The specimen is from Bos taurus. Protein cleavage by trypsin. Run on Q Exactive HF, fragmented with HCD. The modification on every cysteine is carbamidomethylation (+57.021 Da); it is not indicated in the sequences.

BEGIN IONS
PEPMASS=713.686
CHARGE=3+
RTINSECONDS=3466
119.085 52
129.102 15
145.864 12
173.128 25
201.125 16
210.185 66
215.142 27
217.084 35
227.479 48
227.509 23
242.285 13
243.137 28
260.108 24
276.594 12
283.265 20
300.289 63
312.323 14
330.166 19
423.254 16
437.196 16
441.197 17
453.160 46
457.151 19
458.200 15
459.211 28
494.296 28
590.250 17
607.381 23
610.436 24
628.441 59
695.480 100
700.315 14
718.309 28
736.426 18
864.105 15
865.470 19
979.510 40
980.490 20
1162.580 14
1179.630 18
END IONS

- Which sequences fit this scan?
  TDLEMQIESLNEELAYLK
Match confidence: 0.99

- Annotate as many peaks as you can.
  - 129.102: y1-18
- 217.084: b2
- 330.166: b3
- 423.254: y3
- 441.197: b4-18
- 459.211: b4
- 494.296: y4
- 590.250: b5
- 607.381: y5
- 718.309: b6
- 736.426: y6
- 865.470: y7
- 979.510: y8
- 1179.630: y10

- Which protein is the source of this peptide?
  KRT15 protein (KRT15, Q17QL7), residues 222 to 239; it is shared, with other genes numbering 1.